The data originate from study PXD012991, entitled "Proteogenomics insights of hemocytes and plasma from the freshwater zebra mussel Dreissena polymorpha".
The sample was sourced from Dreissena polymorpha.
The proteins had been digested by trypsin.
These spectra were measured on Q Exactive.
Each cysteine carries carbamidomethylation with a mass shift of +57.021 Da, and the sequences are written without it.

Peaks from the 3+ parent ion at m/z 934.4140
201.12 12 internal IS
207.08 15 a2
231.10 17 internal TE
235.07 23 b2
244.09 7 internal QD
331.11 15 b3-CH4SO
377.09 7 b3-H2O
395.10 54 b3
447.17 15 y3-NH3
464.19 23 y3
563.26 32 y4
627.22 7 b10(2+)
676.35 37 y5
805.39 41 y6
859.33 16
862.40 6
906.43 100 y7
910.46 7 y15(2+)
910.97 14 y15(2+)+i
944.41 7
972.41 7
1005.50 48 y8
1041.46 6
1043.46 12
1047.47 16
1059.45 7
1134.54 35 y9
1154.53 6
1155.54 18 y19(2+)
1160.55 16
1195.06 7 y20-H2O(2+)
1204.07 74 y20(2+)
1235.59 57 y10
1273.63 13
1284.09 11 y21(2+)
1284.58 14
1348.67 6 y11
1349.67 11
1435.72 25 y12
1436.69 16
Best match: M(+15.99)SCPSCQDRDISITEVTELVCER
Estimated confidence: firm, 99%
PTMs: oxidation on M1 | Elemental formula: C110H185N33O44S4 | Theoretical neutral mass: 2800.2136 Da | Explained intensity: 82% | Backbone bonds with an ion: 15 of 22 | Protein: Uncharacterized protein (DPMN_108189, A0A9D4QKP6) | Protein positions: 861-883 | Measured neutral mass: 2800.220 Da